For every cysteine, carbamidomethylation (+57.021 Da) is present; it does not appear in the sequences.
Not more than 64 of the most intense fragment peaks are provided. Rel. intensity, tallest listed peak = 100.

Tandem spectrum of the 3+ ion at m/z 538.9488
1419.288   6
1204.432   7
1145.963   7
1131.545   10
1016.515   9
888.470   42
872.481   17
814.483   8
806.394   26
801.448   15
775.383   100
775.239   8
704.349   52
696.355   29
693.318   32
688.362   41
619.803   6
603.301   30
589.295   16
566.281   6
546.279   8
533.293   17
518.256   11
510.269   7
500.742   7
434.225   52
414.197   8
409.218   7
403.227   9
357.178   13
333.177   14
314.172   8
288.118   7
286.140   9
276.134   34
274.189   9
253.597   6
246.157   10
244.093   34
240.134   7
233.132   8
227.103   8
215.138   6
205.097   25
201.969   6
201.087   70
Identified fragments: 246.157 -> y2 +AR, 409.218 -> y3 +Y, 546.279 -> y4 +H, 603.301 -> y5 +G, 704.349 -> y6 +T, 775.383 -> y7 +A, 888.470 -> y8 +I, 1016.515 -> y9 +Q, 1131.545 -> y10 +D, 566.281 -> y10^2, 201.087 -> b2 +AE, 314.172 -> b3 +L, 244.093 -> DQ internal, 286.140 -> GID internal, 357.178 -> IDQ internal, 414.197 -> GIDQ internal
Plausible peptides:
1. AELGIDQIATGHYAR: 90%
Modified residues: none
Precursor error: +5.2 ppm
Intensity explained: 48%
Cleavages seen: 11 of 14
Protein: tRNA-specific 2-thiouridylase MnmA (mnmA, B1XM11)
Neutral mass: 1613.825 Da

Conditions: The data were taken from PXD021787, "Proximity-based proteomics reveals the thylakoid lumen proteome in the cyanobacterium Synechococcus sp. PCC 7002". The study covers Synechococcus sp. and Picosynechococcus sp. PCC 7002. Sample details: strain: PCC 7002; material: cells; medium: A+ medium, 37 °C, continuous light; treatment: biotin-phenol 2.5 mM 30 min then H2O2 10 mM 1 min (APEX2 labelling); extract: streptavidin enrichment of biotinylated proteins, on-bead trypsin digest. Cleavage enzyme: trypsin. Instrument = Q Exactive HF-X. Fragment peaks have been charge-reduced to 1+ wherever their charge could be determined.